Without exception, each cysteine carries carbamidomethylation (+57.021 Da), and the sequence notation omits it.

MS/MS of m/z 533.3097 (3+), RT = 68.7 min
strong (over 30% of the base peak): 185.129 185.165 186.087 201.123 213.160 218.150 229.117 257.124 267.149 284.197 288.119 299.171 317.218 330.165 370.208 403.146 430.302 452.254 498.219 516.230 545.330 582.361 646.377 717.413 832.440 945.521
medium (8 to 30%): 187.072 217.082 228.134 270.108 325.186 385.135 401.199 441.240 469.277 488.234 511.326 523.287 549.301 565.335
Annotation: y2 +AK = 218.150, y3 +V = 317.218, y4 +L = 430.302, y5 +D = 545.330, y6 +T = 646.377, y7 +A = 717.413, y8 +D = 832.440, y9 +L = 945.521, b2 +VL = 213.160, b3 +A = 284.197, b5 +LN = 511.326, b6 +A = 582.361, y2-NH3 = 201.123, b6-NH3 = 565.335, a2 = 185.165, int LA = 185.129, int NA = 186.087, int DA = 187.072, int TD = 217.082, int LN = 228.134, int LD = 229.117, int NAA = 257.124, int DAT-H2O = 270.108, int DAT = 288.119, int ALN = 299.171, int TDL = 330.165, int ALNA = 370.208, int LDAT = 401.199, int DATD = 403.146
Best hit: VLALNAALDATDLVAK
Match confidence: 0.99
Runners-up: nothing close
Modifications: none; Monoisotopic mass: 1596.9087 Da; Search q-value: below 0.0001; Protein: T-complex protein 1 subunit alpha (LMXM_31_3270, E9B3B0); Species: Leishmania mexicana; Observed mass: 1596.907 Da

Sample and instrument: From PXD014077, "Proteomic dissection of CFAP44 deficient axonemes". Taxon: Leishmania mexicana MHOM/GT/2001/U1103. The sample: strain: MHOM/GT/2001/U1103 Cas9 T7; material: flagellar skeletons (axonemes) of promastigotes; genotype: parental (Cas9 T7); extract: detergent- and salt-insoluble flagellar skeleton fraction. Proteins were digested with trypsin. Mass spectrometer Q Exactive, fragmentation HCD.